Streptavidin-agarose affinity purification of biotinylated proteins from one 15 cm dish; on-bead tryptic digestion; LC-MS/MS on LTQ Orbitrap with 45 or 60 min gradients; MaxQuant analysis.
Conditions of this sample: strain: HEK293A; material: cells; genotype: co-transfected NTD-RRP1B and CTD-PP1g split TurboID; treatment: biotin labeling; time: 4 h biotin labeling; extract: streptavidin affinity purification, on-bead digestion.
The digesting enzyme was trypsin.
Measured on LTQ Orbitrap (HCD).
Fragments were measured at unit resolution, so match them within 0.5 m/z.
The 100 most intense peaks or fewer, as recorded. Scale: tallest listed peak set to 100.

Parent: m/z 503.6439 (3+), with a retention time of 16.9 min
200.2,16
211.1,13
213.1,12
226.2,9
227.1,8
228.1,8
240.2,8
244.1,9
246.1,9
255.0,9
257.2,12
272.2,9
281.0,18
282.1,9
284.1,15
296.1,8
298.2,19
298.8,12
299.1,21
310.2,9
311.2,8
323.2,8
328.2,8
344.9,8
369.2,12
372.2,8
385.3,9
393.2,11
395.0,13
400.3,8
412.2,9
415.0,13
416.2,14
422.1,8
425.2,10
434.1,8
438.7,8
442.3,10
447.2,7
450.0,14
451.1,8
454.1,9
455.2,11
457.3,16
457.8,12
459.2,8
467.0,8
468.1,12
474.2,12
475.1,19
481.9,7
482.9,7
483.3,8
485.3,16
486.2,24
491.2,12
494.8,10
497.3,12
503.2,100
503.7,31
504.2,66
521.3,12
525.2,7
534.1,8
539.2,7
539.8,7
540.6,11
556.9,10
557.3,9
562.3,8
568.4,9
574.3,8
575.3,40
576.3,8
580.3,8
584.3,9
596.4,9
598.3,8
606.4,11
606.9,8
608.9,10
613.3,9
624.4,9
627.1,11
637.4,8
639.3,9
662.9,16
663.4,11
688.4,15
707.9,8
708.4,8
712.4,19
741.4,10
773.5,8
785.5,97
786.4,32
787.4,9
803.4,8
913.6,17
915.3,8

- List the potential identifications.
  {"SPLVAKKPLTTTPR": "almost certain"}

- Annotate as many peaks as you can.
  272.2 = y2; 298.2 = b3; 393.2 = y7^2+; 457.3 = y8^2+ or y4-NH3; 474.2 = y4; 521.3 = y9^2+; 556.9 = y10^2+; 575.3 = y5; 576.3 = y5 isotope; 596.4 = b6; 606.4 = y11^2+; 662.9 = y12^2+; 688.4 = y6; 785.5 = y7; 786.4 = y7 isotope; 803.4 = b8-H2O; 913.6 = y8

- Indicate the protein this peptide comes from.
  Ribosomal RNA processing protein 1 homolog B (RRP1B, Q14684), residues 736 to 749.

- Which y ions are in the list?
  y2, y4, y5, y6, y7, y8, y9, y10, y11 and y12.

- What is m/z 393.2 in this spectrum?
  m/z 393.2 represents y7^2+, namely the last 7 residues (PLTTTPR), charge 2+.

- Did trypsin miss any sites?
  No cut occurred after K6, so the count is 1.